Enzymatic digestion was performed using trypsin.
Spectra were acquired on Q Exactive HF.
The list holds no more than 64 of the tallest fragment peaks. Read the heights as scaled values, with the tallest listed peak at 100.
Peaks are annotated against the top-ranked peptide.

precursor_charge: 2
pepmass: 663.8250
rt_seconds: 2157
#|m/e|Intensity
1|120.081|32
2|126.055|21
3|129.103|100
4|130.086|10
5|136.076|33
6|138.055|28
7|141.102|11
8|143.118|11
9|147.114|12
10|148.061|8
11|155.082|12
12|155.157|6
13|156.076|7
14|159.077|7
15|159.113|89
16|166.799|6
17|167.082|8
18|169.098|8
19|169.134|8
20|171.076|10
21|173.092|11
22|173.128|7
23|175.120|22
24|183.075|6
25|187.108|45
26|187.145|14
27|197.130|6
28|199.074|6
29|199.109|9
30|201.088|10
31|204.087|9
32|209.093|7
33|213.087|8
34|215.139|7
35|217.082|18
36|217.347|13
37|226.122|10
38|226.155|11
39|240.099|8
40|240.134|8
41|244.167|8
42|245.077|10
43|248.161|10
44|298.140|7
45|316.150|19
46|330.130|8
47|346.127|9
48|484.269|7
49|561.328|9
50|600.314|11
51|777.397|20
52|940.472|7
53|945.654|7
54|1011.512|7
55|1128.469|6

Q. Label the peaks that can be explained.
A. y_1-H2O = 129.10 | y_1-NH3 = 130.09 | imm. Y = 136.08 | y_1 = 147.11 | a_2 = 159.11 | b_2-H2O = 169.10 | b_2 = 187.11 | y_2 = 248.16 | b_3-H2O = 298.14 | b_3 = 316.15 | EEA internal = 330.13 | SEE internal = 346.13 | y_5 = 561.33 | y_7 = 777.40 | y_8 = 940.47 | y_9 = 1011.51

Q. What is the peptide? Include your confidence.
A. {"SVEAYSEEAITK": 0.99}

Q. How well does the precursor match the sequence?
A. That is an error of +0.3 ppm, since the calculated m/z is 663.8248.

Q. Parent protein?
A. ATP synthase subunit gamma (IFM60648_04436, A0ABQ1A7G4, Aspergillus lentulus), residues 198 to 209 (not unique: other genes encoding it, 2).